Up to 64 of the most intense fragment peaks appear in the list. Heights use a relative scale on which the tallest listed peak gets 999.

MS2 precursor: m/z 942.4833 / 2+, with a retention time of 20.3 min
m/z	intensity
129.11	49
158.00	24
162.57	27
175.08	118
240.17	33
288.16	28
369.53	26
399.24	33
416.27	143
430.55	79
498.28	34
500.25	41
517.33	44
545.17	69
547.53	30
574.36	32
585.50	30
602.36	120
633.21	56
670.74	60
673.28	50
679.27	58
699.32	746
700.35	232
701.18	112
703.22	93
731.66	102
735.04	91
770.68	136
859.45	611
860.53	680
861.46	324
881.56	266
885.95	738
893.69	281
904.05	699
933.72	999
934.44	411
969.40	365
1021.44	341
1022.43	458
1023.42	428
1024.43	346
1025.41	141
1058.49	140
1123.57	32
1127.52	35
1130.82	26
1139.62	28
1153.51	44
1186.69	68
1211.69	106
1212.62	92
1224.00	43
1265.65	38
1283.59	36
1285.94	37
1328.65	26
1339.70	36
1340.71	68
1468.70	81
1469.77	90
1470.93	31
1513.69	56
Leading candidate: TGVSAEQNKHTESVLQR (99%)
Monoisotopic mass: 1882.9497 Da; Mass error: +1.2 ppm; Matched intensity: 28%; Backbone bonds with an ion: 7 of 16; Residues the ladder does not order: T1-S4, A5-E6, N8-K9, H10-T11, S13-Q16
Ion assignments:
129.11	49	unassigned
158.00	24	y1-NH3
162.57	27	unassigned
175.08	118	y1
240.17	33	b3-H2O
288.16	28	unassigned
369.53	26	unassigned
399.24	33	unassigned
416.27	143	y3 or b5
430.55	79	unassigned
498.28	34	y4-NH3
500.25	41	unassigned
517.33	44	a6
545.17	69	b6
547.53	30	unassigned
574.36	32	unassigned
585.50	30	unassigned
602.36	120	y5
633.21	56	unassigned
670.74	60	unassigned
673.28	50	b7
679.27	58	unassigned
699.32	746	unassigned
700.35	232	unassigned
701.18	112	unassigned
703.22	93	unassigned
731.66	102	unassigned
735.04	91	y12^2 or b14^2
770.68	136	y13^2
859.45	611	unassigned
860.53	680	unassigned
861.46	324	unassigned
881.56	266	unassigned
885.95	738	unassigned
893.69	281	unassigned
904.05	699	unassigned
933.72	999	parent-H2O^2
934.44	411	parent-NH3^2
969.40	365	y8
1021.44	341	unassigned
1022.43	458	unassigned
1023.42	428	unassigned
1024.43	346	unassigned
1025.41	141	unassigned
1058.49	140	unassigned
1123.57	32	unassigned
1127.52	35	unassigned
1130.82	26	unassigned
1139.62	28	unassigned
1153.51	44	b11
1186.69	68	unassigned
1211.69	106	y10
1212.62	92	y10+i
1224.00	43	unassigned
1265.65	38	b12-NH3
1283.59	36	unassigned
1285.94	37	unassigned
1328.65	26	unassigned
1339.70	36	y11
1340.71	68	unassigned
1468.70	81	b14 or y12
1469.77	90	unassigned
1470.93	31	unassigned
1513.69	56	unassigned

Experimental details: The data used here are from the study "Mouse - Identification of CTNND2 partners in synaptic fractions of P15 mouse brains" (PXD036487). The sample material stems from Mus musculus. Recorded for this sample: strain: Swiss; material: brain synaptic membrane fraction; time: postnatal day 15. Proteins were cut into peptides with trypsin. The spectra come from Orbitrap Fusion, and fragmentation was by HCD. The fragment scans are low resolution (about ±0.5 m/z).